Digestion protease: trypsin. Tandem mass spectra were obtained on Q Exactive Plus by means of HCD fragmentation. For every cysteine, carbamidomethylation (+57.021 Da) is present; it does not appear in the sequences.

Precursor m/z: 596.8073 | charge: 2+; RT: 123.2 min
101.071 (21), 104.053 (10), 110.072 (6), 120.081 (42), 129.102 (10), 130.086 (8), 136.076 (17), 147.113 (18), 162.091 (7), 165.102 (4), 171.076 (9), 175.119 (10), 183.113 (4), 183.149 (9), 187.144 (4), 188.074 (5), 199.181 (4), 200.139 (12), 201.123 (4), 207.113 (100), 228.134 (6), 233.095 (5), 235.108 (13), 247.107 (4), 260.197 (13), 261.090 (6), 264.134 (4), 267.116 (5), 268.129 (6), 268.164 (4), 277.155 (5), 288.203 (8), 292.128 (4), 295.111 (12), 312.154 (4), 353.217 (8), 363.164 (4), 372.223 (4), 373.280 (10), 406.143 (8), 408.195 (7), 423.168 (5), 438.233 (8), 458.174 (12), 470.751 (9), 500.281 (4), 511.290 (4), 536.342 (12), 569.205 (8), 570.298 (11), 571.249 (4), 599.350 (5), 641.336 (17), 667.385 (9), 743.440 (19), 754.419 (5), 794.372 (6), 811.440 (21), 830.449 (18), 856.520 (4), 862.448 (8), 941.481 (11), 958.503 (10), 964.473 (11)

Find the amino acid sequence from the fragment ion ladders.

Precursor record: m/z 596.8073 | charge 2+ | neutral mass 1191.600 Da.

Series: y; read from: C-terminus; start: water plus a proton (19.018):
y1 147.113: +128.095 = K
y2 260.197: +113.084 = L/I
y3 373.280: +113.083 = L/I
y4 536.342: +163.062 = Y
y5 667.385: +131.043 = M
y6 830.449: +163.064 = Y
y7 958.503: +128.054 = Q
Final y -> MH+: 234.10 = a gap (could be A + Y, or F + S, or H + P, in either order)

b series, read from the N-terminus, beginning at a proton (1.007):
b2 235.108: +234.101 = a gap (could be A + Y, or F + S, or H + P, in either order)
b3 363.164: +128.056 = Q

These singly charged ions give only part of the sequence: [234.101 Da]QYMYLLK. L = Leu or Ile.

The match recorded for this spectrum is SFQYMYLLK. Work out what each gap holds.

Gap 234.101 -> SF (234.100)
Whole peptide: calculated 1191.600 Da, measured 1191.600.

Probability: 99%
Ion assignments: Imm-Q 101.071; Imm-M 104.053; Imm-F 120.081; y1-H2O 129.102; y1-NH3 130.086; Imm-Y 136.076; y1 147.113; a2 207.113; b2 235.108; y2 260.197; internal-QY-CO 264.134; internal-YM-CO 267.116; internal-YL 277.155; internal-QY 292.128; internal-YM 295.111; b3 363.164; y3 373.280; internal-MYL 408.195; internal-QYM 423.168; internal-YMY 458.174; y4 536.342; y5 667.385; y6 830.449; y7-NH3 941.481; y7 958.503